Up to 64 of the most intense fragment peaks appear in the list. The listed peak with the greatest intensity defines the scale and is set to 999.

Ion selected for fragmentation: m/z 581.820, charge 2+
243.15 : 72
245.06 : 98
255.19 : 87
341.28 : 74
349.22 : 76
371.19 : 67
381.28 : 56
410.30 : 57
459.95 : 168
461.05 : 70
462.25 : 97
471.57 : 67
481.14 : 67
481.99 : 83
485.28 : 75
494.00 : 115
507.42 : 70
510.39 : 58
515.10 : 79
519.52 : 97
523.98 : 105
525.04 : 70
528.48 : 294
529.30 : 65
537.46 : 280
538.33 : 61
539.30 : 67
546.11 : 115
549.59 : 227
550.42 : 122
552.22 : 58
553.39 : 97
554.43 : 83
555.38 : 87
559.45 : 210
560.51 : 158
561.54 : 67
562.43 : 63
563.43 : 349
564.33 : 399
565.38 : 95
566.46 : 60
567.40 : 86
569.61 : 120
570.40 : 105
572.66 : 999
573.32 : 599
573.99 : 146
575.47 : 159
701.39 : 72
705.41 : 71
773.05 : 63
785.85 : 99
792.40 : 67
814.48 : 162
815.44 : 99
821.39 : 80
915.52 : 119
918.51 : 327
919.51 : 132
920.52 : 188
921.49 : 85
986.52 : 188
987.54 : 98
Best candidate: IEQKTTLTASA (high, 99%)
Mods: none
Chemical formula: C49H87N13O19
Calculated mass: 1161.6241 Da
Measured neutral mass: 1161.625 Da
Termini: one end was not made by the enzyme
Peak assignments: {"b2": 243.15, "y4": 349.22, "b3": 371.19, "y5": 462.25, "b10^2+": 537.46, "y6": 563.43, "p-H2O^2+": 572.66, "b6": 701.39, "y8": 792.40, "b7": 814.48, "b7 iso1": 815.44, "b8": 915.52, "y9": 920.52, "y9 iso1": 921.49, "b9": 986.52, "b9 iso1": 987.54}

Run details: Sample conditions: run type: standard; material: synthetic tryptic peptide pool. The peptide ions were fragmented by CID; the mass spectrometer was Orbitrap Fusion ETD. Fragments were measured at unit resolution, so match them within 0.5 m/z. No biological sample was used; the peptides were synthesised.